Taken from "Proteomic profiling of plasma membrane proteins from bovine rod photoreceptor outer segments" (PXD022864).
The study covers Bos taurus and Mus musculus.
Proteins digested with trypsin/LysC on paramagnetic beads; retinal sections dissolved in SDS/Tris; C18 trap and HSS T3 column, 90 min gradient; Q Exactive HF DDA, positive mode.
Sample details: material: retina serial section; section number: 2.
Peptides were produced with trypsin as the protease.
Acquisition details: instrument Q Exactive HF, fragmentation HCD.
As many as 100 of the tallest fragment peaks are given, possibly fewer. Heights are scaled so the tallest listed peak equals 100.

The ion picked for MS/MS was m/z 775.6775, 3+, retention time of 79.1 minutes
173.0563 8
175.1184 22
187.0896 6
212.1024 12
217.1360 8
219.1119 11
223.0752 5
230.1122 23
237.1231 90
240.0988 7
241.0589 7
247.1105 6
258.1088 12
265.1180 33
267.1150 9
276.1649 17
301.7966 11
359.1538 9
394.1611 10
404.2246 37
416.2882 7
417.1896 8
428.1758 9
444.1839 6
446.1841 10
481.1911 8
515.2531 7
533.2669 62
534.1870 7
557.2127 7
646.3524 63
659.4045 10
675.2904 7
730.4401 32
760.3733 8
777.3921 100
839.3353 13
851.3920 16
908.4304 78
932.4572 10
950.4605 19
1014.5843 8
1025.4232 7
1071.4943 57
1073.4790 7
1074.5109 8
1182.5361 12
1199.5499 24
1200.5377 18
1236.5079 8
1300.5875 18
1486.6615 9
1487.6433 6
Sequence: TYESTQEWTQYMMLEQTR - confident
Mods: none | Chemical formula: C100H149N25O35S2 | Matched intensity: 76% | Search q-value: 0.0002 | From protein: Rod cGMP-specific 3',5'-cyclic phosphodiesterase subunit alpha (Pde6a, P27664) | Measured neutral mass: 2324.011 Da | Residues whose order the peaks leave open: T1-Y2, T5-E7
What each peak is: [(175.1184, "y1"), (212.1024, "int TQ-H2O"), (230.1122, "int TQ"), (237.1231, "a2"), (240.0988, "int QE-H2O"), (247.1105, "b2-H2O"), (258.1088, "int QE"), (265.1180, "b2"), (276.1649, "y2"), (359.1538, "int TQE"), (394.1611, "b3"), (404.2246, "y3"), (444.1839, "int QEW"), (446.1841, "int ESTQ"), (481.1911, "b4"), (515.2531, "y4-H2O"), (533.2669, "y4"), (646.3524, "y5"), (760.3733, "y6-NH3"), (777.3921, "y6"), (839.3353, "b7"), (908.4304, "y7"), (1025.4232, "b8"), (1071.4943, "y8"), (1182.5361, "y9-NH3"), (1199.5499, "y9"), (1236.5079, "b10-H2O"), (1300.5875, "y10"), (1486.6615, "y11")]